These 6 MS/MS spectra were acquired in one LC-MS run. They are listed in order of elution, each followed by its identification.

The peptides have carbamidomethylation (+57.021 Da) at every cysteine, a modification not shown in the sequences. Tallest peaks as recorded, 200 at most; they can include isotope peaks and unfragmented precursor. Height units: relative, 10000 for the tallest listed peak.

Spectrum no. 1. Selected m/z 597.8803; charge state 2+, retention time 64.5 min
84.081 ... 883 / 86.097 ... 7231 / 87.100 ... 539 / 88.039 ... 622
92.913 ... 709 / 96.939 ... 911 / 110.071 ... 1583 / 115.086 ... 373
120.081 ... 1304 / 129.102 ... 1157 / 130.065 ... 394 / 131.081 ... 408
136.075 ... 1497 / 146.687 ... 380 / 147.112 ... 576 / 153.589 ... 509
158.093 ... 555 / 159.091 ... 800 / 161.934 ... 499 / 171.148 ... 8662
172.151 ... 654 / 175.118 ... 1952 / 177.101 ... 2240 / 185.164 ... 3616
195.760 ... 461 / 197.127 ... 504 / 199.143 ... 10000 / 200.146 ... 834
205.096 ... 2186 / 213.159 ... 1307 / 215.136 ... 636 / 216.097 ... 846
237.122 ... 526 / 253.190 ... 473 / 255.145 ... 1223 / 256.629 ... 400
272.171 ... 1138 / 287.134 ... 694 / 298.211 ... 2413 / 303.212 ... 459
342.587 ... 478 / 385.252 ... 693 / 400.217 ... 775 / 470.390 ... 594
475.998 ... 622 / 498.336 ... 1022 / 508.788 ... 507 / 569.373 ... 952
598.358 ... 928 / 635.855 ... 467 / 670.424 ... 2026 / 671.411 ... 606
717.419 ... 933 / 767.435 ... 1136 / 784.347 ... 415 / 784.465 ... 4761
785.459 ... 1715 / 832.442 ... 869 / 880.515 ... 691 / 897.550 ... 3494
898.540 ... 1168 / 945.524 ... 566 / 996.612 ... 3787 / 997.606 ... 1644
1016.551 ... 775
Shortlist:
  VVVINTALLPR: near certain, 99%
Precursor error: -3.0 ppm; Matched intensity: 65%; Bonds covered: 9 of 10; From protein: Lipoprotein (NITMOv2_2118, A0A0K2GC55); Organism: Nitrospira moscoviensis; Neutral mass: 1193.746 Da; Order not shown by the fragments: none
Fragment annotation: {"86.097": "imm(L/I)", "87.100": "imm(L/I) M+1", "158.093": "y1-NH3", "171.148": "a2", "172.151": "a2 M+1", "175.118": "y1", "185.164": "internal-VI-CO", "199.143": "b2", "200.146": "b2 M+1", "213.159": "internal-VI", "216.097": "internal-NT", "255.145": "y2-NH3", "272.171": "y2", "287.134": "internal-NTA", "298.211": "b3", "385.252": "y3", "400.217": "internal-INTA", "498.336": "y4", "569.373": "y5", "670.424": "y6", "767.435": "y7-NH3", "784.465": "y7", "880.515": "y8-NH3", "897.550": "y8", "996.612": "y9"}

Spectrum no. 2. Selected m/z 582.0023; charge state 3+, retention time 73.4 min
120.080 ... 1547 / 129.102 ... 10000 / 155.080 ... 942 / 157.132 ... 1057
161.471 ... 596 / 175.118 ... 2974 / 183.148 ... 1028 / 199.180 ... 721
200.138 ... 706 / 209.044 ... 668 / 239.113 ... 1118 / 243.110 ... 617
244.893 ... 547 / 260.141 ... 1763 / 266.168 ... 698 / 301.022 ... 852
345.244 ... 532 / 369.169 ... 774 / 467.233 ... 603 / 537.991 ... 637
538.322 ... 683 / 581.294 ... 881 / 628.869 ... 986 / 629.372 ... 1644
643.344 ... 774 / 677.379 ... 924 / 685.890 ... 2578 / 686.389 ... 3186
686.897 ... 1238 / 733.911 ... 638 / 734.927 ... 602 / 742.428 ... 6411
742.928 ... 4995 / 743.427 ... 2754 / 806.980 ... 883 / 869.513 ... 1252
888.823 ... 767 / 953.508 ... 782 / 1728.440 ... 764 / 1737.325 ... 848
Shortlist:
  MKLNGAEILLESLRR isolated at M+1: very likely, 90%
Matched intensity: 55%; Bonds covered: 5 of 14; From protein: Acetolactate synthase (ilvI, A0A0K2G8J7); Organism: Nitrospira moscoviensis; Neutral mass: 1742.985 Da (M+1 peak); Order not shown by the fragments: M1-K2, G5-E11, S12-R14
Fragment annotation: {"175.118": "y1", "243.110": "internal-NGA", "260.141": "b2", "266.168": "y4++", "628.869": "y11++", "629.372": "y11++ M+1", "643.344": "y5-NH3", "677.379": "y12-NH3++", "685.890": "y12++", "686.389": "y12++ M+1", "686.897": "y12++ M+2", "733.911": "y13-NH3++", "742.428": "y13++", "742.928": "y13++ M+1", "743.427": "y13++ M+2", "869.513": "y7-NH3", "953.508": "b9-NH3"}

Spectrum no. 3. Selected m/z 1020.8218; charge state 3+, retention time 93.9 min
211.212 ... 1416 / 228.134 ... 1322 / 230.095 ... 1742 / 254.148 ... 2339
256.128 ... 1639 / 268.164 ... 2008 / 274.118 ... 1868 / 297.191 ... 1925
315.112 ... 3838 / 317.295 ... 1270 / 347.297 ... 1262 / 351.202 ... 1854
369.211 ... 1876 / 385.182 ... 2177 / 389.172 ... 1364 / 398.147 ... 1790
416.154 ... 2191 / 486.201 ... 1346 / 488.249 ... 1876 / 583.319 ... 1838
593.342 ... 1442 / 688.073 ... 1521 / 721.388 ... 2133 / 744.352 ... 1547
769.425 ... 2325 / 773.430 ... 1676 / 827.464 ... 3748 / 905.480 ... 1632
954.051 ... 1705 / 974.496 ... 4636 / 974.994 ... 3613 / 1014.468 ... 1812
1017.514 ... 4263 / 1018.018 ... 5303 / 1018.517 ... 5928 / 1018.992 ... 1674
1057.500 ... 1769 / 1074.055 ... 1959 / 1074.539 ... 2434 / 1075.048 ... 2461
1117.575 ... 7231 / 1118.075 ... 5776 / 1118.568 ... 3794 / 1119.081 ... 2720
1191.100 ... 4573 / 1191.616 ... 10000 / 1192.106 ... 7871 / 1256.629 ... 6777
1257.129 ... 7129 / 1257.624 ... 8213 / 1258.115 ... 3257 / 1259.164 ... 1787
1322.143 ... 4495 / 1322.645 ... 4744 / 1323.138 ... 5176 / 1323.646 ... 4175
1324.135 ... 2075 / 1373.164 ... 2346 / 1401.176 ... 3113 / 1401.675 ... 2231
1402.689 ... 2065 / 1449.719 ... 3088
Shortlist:
  CPGTMMFSLSGAVNRPGVYEMPMGVTIR isolated at M+2: very likely, 90%
Matched intensity: 57%; Bonds covered: 10 of 27; From protein: NADH-quinone oxidoreductase, subunit F (nuoF, A0A0K2GHL7); Organism: Nitrospira moscoviensis; Neutral mass: 3059.444 Da (M+2 peak); Order not shown by the fragments: C1-P2, S10-R15, P16-M21, P22-R28
Fragment annotation: {"228.134": "internal-GAV", "230.095": "a2", "254.148": "internal-PGV", "256.128": "internal-PGT", "315.112": "b3", "398.147": "b4-H2O", "416.154": "b4", "773.430": "y7", "1014.468": "prec-NH3+++", "1017.514": "y19++", "1018.018": "y19++ M+1", "1018.517": "y19++ M+2", "1074.055": "y20++", "1117.575": "y21++", "1118.075": "y21++ M+1", "1118.568": "y21++ M+2", "1191.100": "y22++", "1256.629": "y23++", "1257.129": "y23++ M+1", "1257.624": "y23++ M+2", "1258.115": "y23++ M+3", "1322.143": "y24++", "1322.645": "y24++ M+1", "1323.138": "y24++ M+2", "1323.646": "y24++ M+3", "1401.176": "y26++", "1401.675": "y26++ M+1", "1449.719": "y13"}

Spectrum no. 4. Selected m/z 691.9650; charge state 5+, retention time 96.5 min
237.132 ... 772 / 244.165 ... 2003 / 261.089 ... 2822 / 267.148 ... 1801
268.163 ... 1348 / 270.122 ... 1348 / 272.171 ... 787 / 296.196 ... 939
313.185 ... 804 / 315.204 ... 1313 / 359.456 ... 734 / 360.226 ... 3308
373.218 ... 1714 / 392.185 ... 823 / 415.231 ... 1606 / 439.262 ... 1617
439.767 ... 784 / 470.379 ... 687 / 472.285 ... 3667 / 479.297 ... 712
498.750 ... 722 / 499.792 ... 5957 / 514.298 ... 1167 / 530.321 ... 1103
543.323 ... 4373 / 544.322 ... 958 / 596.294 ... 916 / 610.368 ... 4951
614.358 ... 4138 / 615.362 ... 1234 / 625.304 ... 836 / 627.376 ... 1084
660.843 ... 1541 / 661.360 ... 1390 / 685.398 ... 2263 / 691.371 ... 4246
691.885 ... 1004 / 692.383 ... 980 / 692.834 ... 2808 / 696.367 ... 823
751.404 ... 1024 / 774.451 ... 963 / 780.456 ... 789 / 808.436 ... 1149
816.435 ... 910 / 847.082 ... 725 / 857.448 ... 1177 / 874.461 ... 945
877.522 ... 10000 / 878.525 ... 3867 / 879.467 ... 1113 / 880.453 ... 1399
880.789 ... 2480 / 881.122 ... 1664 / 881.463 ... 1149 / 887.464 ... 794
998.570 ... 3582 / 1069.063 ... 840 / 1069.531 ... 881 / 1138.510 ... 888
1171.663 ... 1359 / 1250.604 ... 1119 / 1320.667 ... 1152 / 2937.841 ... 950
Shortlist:
  MEVTAAHGKPVVVPLKEWTHDLEAMAAAVTPR isolated at M+1: very likely, 90%
Matched intensity: 28%; Bonds covered: 9 of 31; From protein: Histidinol-phosphate aminotransferase (hisC, A0A0K2G736); Organism: Nitrospira moscoviensis; Neutral mass: 3454.789 Da (M+1 peak); Order not shown by the fragments: M1-E2, V3-E23, P31-R32
Fragment annotation: {"261.089": "b2", "272.171": "y2", "296.196": "internal-PVV", "313.185": "internal-AAAV", "373.218": "y3", "472.285": "y4", "543.323": "y5", "544.322": "y5 M+1", "614.358": "y6", "615.362": "y6 M+1", "685.398": "y7", "816.435": "y8", "880.453": "b24+++", "880.789": "b24+++ M+1", "881.122": "b24+++ M+2", "881.463": "b24+++ M+3", "887.464": "y9"}

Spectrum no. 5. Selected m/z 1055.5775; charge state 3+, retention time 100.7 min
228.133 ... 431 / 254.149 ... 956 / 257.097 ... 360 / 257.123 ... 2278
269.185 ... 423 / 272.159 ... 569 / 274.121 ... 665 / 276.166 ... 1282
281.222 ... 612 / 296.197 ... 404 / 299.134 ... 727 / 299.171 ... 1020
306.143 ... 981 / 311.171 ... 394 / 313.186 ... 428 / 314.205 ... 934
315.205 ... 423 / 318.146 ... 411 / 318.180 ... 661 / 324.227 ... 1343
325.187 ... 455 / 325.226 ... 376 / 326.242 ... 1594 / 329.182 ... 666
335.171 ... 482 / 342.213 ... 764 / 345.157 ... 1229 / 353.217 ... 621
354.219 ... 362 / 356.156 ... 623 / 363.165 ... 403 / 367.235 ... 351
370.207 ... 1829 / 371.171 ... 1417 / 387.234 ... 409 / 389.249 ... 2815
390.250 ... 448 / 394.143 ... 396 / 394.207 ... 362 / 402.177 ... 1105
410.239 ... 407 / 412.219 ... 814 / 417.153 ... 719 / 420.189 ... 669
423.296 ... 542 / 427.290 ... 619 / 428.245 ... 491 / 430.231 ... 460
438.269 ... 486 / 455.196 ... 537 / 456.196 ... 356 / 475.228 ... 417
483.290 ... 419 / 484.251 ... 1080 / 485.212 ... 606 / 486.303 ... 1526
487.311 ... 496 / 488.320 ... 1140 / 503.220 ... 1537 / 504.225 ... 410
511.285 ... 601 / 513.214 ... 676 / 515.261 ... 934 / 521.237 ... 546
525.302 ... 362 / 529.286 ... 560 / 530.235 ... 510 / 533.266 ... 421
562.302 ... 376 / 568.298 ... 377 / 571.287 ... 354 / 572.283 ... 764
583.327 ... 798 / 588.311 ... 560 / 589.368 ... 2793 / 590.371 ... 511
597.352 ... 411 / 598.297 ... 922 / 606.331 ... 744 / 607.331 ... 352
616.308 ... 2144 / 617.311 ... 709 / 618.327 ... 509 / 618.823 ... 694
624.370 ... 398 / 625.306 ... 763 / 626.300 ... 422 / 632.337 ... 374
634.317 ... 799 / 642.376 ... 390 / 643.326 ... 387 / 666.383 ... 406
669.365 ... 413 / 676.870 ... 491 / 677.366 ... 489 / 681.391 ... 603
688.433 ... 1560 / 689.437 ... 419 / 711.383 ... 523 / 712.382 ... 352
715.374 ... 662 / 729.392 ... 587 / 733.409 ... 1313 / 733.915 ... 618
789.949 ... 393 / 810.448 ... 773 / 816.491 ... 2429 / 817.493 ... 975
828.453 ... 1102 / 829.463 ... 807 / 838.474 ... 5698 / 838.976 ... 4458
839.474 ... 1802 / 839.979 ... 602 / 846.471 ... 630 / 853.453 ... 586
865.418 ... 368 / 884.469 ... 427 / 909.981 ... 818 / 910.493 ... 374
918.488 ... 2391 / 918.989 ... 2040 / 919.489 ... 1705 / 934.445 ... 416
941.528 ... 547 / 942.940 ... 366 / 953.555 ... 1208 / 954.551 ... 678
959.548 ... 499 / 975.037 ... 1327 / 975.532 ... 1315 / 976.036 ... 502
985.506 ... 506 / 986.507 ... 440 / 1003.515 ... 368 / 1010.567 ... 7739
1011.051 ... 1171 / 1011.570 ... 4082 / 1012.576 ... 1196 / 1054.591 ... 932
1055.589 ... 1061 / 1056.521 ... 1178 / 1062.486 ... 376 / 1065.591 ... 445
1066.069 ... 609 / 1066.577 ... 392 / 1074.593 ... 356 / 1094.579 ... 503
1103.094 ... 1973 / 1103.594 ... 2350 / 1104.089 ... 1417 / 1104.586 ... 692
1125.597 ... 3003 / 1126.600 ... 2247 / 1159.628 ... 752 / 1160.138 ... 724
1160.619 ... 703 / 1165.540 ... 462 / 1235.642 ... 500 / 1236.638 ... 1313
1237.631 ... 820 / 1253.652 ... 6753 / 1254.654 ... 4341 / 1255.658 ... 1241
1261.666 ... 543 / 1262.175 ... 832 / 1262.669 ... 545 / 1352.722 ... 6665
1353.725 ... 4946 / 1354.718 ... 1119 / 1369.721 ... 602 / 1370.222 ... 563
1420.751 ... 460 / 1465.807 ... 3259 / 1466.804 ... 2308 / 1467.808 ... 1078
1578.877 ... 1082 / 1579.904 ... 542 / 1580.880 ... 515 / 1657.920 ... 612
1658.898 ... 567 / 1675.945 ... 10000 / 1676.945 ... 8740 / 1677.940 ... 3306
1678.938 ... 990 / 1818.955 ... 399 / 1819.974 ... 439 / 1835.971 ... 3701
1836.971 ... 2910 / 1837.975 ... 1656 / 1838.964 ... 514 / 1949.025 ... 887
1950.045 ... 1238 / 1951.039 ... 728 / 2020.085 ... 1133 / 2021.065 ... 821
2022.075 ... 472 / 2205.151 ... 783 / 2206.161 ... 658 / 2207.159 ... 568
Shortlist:
  IVLTGGTGFIGQALCPLLVQDGHQVTVLTR isolated at M+1: near certain, 99%
Matched intensity: 77%; Bonds covered: 23 of 29; From protein: Epimerase family protein YfcH (NITMOv2_0139, A0A0K2G6U5); Organism: Nitrospira moscoviensis; Neutral mass: 3163.711 Da (M+1 peak); Order not shown by the fragments: I1-L3, G5-T7, G8-F9, T29-R30
Fragment annotation: {"228.133": "internal-VQ", "254.149": "internal-LTG-H2O", "257.123": "internal-GQA", "272.159": "internal-LTG", "274.121": "internal-LC", "276.166": "y2", "296.197": "internal-VLT-H2O", "299.171": "internal-IGQ", "306.143": "internal-TGF", "311.171": "internal-QVT-H2O", "313.186": "internal-QAL", "314.205": "internal-VLT", "315.205": "internal-VLT M+1", "318.180": "internal-GFI", "324.227": "internal-PLL", "326.242": "b3", "329.182": "internal-QVT", "345.157": "internal-ALC", "363.165": "internal-GTGF", "370.207": "internal-IGQA", "371.171": "internal-LCP", "389.249": "y3", "390.250": "y3 M+1", "423.296": "internal-PLLV", "427.290": "b4", "428.245": "internal-QVTV", "488.320": "y4", "589.368": "y5", "590.371": "y5 M+1", "618.327": "y11-H2O++", "618.823": "y11-NH3++", "624.370": "b7-H2O", "642.376": "b7", "666.383": "internal-PLLVQD", "676.870": "y12++", "677.366": "y12++ M+1", "681.391": "b8-H2O", "688.433": "y6", "689.437": "y6 M+1", "733.409": "y13++", "733.915": "y13++ M+1", "789.949": "y14++", "816.491": "y7", "817.493": "y7 M+1", "828.453": "b9-H2O", "829.463": "b9-H2O M+1", "838.474": "y15++", "838.976": "y15++ M+1", "839.474": "y15++ M+2", "839.979": "y15++ M+3", "846.471": "b9", "909.981": "y16-NH3++", "918.488": "y16++", "918.989": "y16++ M+1", "919.489": "y16++ M+2", "941.528": "b10-H2O", "953.555": "y8", "954.551": "y8 M+1", "959.548": "b10", "975.037": "y17++", "975.532": "y17++ M+1", "976.036": "y17++ M+2", "1010.567": "y9", "1011.570": "y9 M+1", "1012.576": "y9 M+2", "1065.591": "y19-H2O++", "1066.069": "y19-NH3++", "1066.577": "y19-NH3++ M+1", "1074.593": "y19++", "1094.579": "y20-NH3++", "1103.094": "y20++", "1103.594": "y20++ M+1", "1104.089": "y20++ M+2", "1104.586": "y20++ M+3", "1125.597": "y10", "1126.600": "y10 M+1", "1159.628": "y21++", "1160.138": "y21++ M+1", "1235.642": "y11-H2O", "1236.638": "y11-NH3", "1237.631": "y11-NH3 M+1", "1253.652": "y11", "1254.654": "y11 M+1", "1255.658": "y11 M+2", "1261.666": "y23++", "1262.175": "y23++ M+1", "1262.669": "y23++ M+2", "1352.722": "y12", "1353.725": "y12 M+1", "1354.718": "y12 M+2", "1465.807": "y13", "1466.804": "y13 M+1", "1467.808": "y13 M+2", "1578.877": "y14", "1657.920": "y15-H2O", "1658.898": "y15-NH3", "1675.945": "y15", "1676.945": "y15 M+1", "1677.940": "y15 M+2", "1678.938": "y15 M+3", "1818.955": "y16-NH3", "1835.971": "y16", "1836.971": "y16 M+1", "1837.975": "y16 M+2", "1838.964": "y16 M+3", "1949.025": "y17", "1950.045": "y17 M+1", "1951.039": "y17 M+2", "2020.085": "y18", "2205.151": "y20", "2206.161": "y20 M+1", "2207.159": "y20 M+2"}

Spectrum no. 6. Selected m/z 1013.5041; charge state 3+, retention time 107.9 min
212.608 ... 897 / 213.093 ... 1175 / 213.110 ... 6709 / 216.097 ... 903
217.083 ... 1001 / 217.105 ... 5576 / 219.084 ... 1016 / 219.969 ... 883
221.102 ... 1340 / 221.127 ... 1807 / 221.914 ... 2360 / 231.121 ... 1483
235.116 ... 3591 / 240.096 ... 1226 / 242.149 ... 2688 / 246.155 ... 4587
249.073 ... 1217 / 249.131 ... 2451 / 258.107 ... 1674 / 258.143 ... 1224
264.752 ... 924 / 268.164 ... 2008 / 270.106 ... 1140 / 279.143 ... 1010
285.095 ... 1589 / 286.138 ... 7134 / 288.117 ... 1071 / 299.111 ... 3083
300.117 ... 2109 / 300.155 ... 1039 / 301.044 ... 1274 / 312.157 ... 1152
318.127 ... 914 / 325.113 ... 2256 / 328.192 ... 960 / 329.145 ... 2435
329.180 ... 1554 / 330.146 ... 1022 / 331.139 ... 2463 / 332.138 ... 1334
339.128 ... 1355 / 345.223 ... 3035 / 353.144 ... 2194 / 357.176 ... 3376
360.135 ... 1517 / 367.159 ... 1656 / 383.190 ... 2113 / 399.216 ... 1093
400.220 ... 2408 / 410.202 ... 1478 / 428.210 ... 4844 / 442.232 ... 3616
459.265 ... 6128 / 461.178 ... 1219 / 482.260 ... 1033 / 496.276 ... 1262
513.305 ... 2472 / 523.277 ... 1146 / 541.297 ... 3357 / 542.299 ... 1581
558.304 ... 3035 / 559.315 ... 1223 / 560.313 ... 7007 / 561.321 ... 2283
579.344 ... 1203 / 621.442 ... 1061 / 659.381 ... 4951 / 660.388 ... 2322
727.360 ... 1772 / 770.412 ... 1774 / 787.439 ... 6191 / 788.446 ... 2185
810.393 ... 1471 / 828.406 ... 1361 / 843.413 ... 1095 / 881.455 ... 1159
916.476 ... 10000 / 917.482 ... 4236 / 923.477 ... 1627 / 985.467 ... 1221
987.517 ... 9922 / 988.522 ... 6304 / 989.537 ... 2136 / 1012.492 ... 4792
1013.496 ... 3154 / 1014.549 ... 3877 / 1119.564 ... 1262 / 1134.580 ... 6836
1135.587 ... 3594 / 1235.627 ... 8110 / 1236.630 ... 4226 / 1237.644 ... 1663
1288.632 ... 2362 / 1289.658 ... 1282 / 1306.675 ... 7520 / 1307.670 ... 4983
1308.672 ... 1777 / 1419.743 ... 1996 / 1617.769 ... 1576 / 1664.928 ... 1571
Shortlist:
  GEVAALGETINNMTDTLATFAEQVTNVAR isolated at M+2: very likely, 95%
Matched intensity: 64%; Bonds covered: 18 of 28; From protein: histidine kinase (NITMOv2_2703, A0A0K2GE31); Organism: Nitrospira moscoviensis; Neutral mass: 3037.490 Da (M+2 peak); Order not shown by the fragments: G1-V3, G7-E8, I10-T16, A28-R29
Fragment annotation: {"216.097": "internal-TN", "240.096": "internal-EQ-H2O", "242.149": "internal-VAA", "246.155": "y2", "258.107": "internal-EQ", "258.143": "a3", "270.106": "internal-GET-H2O", "286.138": "b3", "288.117": "internal-GET", "300.117": "internal-TDT-H2O", "300.155": "internal-EVA", "318.127": "internal-TDT", "328.192": "y3-NH3", "329.145": "internal-AEQ", "329.180": "a4", "330.146": "internal-AEQ M+1", "345.223": "y3", "357.176": "b4", "400.220": "a5", "410.202": "b5-H2O", "428.210": "b5", "442.232": "y4-NH3", "459.265": "y4", "461.178": "internal-NNMT", "523.277": "b6-H2O", "541.297": "b6", "542.299": "b6 M+1", "560.313": "y5", "561.321": "y5 M+1", "659.381": "y6", "660.388": "y6 M+1", "727.360": "b8", "770.412": "y7-NH3", "787.439": "y7", "788.446": "y7 M+1", "810.393": "b9-H2O", "828.406": "b9", "916.476": "y8", "917.482": "y8 M+1", "923.477": "b10-H2O", "987.517": "y9", "988.522": "y9 M+1", "1134.580": "y10", "1135.587": "y10 M+1", "1235.627": "y11", "1236.630": "y11 M+1", "1289.658": "y12-NH3", "1306.675": "y12", "1307.670": "y12 M+1", "1308.672": "y12 M+2", "1419.743": "y13"}

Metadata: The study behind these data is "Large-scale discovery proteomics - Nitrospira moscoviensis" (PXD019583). The sample under study is from Nitrospira moscoviensis. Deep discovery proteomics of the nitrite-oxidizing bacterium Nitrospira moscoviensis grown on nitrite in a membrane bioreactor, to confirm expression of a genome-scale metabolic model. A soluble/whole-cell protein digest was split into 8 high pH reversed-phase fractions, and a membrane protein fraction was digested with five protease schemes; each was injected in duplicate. Sample conditions: run type: fraction series; strain: M-1; genome: NZ_CP011801.1; material: cells; medium: NOB mineral salts medium with nitrite; setting: membrane bioreactor, steady state; extract: soluble protein fraction, high pH reversed-phase fractionated; fraction: high pH fraction 8. Digest: trypsin. Measurements were performed with Q Exactive as the instrument.